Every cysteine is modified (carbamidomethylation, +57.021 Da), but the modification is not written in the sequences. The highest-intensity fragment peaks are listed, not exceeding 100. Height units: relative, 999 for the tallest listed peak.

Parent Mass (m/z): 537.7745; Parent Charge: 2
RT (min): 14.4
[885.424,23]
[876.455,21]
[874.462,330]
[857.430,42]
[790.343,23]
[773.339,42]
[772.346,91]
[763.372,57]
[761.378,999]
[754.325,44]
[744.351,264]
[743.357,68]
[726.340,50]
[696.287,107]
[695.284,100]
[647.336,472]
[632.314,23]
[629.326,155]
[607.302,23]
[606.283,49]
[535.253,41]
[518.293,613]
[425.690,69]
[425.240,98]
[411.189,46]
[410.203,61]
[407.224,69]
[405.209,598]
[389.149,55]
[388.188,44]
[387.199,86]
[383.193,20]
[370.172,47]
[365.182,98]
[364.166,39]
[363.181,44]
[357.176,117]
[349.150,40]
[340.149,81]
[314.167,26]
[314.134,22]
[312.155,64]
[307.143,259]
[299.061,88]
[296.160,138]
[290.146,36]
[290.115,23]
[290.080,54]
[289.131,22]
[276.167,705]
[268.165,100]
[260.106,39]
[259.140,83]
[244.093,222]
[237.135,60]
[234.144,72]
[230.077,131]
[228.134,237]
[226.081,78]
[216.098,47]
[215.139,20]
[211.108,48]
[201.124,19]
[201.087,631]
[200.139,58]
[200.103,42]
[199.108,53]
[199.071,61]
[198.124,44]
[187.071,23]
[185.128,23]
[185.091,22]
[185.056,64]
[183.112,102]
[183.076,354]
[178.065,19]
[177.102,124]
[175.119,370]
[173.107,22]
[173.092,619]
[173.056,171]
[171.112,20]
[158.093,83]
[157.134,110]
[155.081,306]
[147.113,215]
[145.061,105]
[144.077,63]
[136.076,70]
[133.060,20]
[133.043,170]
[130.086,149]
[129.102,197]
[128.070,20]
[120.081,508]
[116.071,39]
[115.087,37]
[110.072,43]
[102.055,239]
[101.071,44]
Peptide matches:
  Q(+0.98)ALNEIETR (99%)
Monoisotopic mass: 1073.5353 Da | Protein match: Syntaxin-1B (STX1B, P61266) | Protein positions: 189-197 | Protein's organism: Homo sapiens
Peak assignments:
175.119  y1
276.167  y2
405.209  y3
518.293  y4
647.336  y5
761.378  y6
874.462  y7
201.087  b2
158.093  y1-NH3
259.140  y2-NH3
387.199  y3-H2O
629.326  y5-H2O
744.351  y6-NH3
857.430  y7-NH3
183.076  b2-H2O
296.160  b3-H2O
410.203  b4-H2O
411.189  b4-NH3
102.055  a1
173.092  a2
157.134  int AL-CO
185.128  int AL
200.139  int LN-CO
216.098  int NE-CO
226.081  int NE-H2O
228.134  int LN
244.093  int NE
357.176  int LNE

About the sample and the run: Organism: Homo sapiens. Brain homogenized in SDS buffer, ultracentrifuged; pellet solubilized in formic acid; reduced, alkylated, trypsin digested; ERLIC (amine column) fractionation into ~26 fractions; nano C18 LC on Q Exactive, data-dependent HCD top10. The sample: run type: fraction series; material: post-mortem brain tissue; clinical group: dementia; fraction: ERLIC fraction 11. Proteins were proteolysed with trypsin. Fragment ions were generated by HCD.